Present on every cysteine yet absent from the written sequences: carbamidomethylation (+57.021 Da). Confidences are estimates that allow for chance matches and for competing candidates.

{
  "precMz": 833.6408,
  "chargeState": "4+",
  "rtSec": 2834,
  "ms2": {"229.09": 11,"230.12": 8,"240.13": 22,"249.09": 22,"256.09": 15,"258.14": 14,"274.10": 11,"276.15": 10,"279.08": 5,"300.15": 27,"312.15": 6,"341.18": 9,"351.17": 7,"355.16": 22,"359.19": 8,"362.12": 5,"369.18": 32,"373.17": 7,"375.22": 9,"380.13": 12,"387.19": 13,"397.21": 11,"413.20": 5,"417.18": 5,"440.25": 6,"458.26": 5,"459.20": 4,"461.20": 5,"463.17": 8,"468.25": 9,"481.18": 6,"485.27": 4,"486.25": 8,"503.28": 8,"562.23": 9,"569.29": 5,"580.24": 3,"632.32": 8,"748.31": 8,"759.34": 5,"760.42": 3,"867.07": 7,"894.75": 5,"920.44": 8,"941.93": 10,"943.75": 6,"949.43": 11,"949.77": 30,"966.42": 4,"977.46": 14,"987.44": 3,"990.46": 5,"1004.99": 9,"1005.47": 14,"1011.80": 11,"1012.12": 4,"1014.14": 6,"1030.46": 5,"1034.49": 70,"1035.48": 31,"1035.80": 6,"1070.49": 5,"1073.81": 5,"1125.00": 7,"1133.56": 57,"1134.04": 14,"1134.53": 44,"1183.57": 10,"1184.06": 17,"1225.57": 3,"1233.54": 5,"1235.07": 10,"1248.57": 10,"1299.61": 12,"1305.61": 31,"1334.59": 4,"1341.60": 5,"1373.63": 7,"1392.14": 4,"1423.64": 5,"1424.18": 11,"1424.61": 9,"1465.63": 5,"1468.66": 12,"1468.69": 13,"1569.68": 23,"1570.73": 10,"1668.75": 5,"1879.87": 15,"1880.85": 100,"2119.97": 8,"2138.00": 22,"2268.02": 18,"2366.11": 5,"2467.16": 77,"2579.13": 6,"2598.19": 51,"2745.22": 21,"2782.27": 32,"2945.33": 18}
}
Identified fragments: y17 = 1880.85, y22 = 2467.16, y9 = 1034.49, y10 = 1133.56, y23 = 2598.19, y25-64 = 2782.27, b4-18 = 369.18, y12 = 1305.61, b3 = 300.15, y19 = 2138.00, internal TM[Oxidation] = 249.09, y24 = 2745.22, y26 = 2945.33, internal DAS-18 = 256.09, b18-17^2 = 1005.47, y2-18 = 258.14, y8 = 977.46, y20^2 = 1134.04, b4 = 387.19, y23^2 = 1299.61, y13 = 1468.66, internal TM[Oxidation]M = 380.13, y25^3 = 949.43, internal DAS = 274.10, y21^2 = 1183.57, y11 = 1248.57, y2 = 276.15, y3 = 375.22, internal KPD = 341.18, b5-18 = 468.25, y18^2 = 1004.99, y19-18 = 2119.97, y5 = 632.32, b5 = 486.25, a4 = 359.19, y7 = 920.44, y4 = 503.28, y20-18^2 = 1125.00, internal DASV = 373.17, internal TM[Oxidation]MT = 481.18, internal PDV = 312.15, b26^3 = 943.75, internal KPDV = 440.25, internal M[Oxidation]M = 279.08, y21 = 2366.11, a5 = 458.26, internal PDVT = 413.20, b25-18^2 = 1341.60, b6-18 = 569.29, internal TM[Oxidation]M-18 = 362.12, y25^2 = 1423.64, y4-18 = 485.27, b9 = 966.42, internal TVEE = 459.20, y22-17^2 = 1225.57, y6 = 760.42
Interpretation: IDASVTM[Oxidation]MTVEEKPDVTYGDVGGCKEQVEK (moderate) / IDASVTMM[Oxidation]TVEEKPDVTYGDVGGCKEQVEK (very weak)
Protein match: 26S proteasome regulatory subunit 7 homolog (SMACR_00604, A0A8S8ZNW1)
Protein positions: 163-192
Precursor neutral mass: 3330.534 Da

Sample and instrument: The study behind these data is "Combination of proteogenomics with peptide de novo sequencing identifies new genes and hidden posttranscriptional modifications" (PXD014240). In terms of species, the sample is from Sordaria macrospora. Sample conditions: strain: R19027 (wild type); genotype: wild type; genome: PRJNA391581; material: mycelium; time: 7 days; medium: BMM liquid medium; method: trypsin digestion, pH 8. Proteolysis was carried out with trypsin.